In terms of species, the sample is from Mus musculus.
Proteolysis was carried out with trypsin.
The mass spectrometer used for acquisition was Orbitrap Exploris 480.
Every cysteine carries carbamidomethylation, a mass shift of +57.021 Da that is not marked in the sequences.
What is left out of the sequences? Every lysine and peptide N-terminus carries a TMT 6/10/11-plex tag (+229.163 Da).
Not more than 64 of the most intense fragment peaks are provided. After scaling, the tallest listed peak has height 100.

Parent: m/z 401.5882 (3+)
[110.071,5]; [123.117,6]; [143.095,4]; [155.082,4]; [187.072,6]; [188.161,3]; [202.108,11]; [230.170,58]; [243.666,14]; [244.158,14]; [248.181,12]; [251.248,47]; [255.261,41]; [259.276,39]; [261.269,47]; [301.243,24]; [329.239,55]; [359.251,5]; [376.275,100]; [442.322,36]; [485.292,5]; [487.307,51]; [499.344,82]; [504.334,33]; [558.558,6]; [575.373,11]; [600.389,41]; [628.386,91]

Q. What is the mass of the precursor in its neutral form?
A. The neutral mass is 1201.743 Da, from (m/z − 1.00728) × 3.

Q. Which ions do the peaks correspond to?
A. 376.275 y1, 504.334 y2, 575.373 y3, 329.239 b1, 442.322 b2, 499.344 b3, 628.386 b4, 359.251 y1-NH3, 487.307 y2-NH3, 244.158 y2-NH3++, 301.243 a1, 600.389 a4, 187.072 internal GE, 230.170 whole tag

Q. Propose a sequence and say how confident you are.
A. VLGEAQK
Confidence: 0.99

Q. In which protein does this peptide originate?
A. Immunoglobulin G-binding protein A (spa, P38507, Staphylococcus aureus), residues 78 to 84.